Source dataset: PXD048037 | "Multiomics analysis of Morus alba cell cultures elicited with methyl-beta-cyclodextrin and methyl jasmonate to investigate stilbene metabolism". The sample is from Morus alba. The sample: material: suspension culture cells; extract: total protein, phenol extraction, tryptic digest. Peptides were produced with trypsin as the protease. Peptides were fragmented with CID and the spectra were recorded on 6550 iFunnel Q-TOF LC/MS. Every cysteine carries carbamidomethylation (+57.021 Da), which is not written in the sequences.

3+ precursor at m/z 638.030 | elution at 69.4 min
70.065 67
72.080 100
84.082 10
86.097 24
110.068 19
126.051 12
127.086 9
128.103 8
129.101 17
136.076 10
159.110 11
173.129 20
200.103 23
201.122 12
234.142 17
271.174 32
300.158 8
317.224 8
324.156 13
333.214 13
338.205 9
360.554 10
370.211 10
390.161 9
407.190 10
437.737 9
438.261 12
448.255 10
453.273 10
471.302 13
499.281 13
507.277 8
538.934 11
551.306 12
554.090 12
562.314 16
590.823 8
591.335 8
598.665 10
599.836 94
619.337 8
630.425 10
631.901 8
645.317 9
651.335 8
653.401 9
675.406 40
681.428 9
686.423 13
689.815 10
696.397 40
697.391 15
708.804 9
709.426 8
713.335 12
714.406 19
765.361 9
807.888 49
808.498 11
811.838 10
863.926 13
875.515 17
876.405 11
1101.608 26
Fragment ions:
72.080: V immonium
599.836: y11^2+
70.065: P immonium
696.397: b7-H2O
675.406: y6
271.174: internal VK[Carbamyl]
1101.608: y10
86.097: L/I immonium
173.129: a2
714.406: b7
129.101: y1-H2O
875.515: y8
234.142: y2
562.314: y5
697.391: b7-NH3
333.214: y3
324.156: internal PPE
438.261: y8^2+
201.122: b2
551.306: y10^2+
453.273: b4-H2O
338.205: y6^2+
590.823: y11-H2O^2+
619.337: b12^2+
591.335: y11-NH3^2+
Best candidate: VTVK[Carbamyl]GSVPPETVLQTVSK 40%
Neutral mass: 1911.068 Da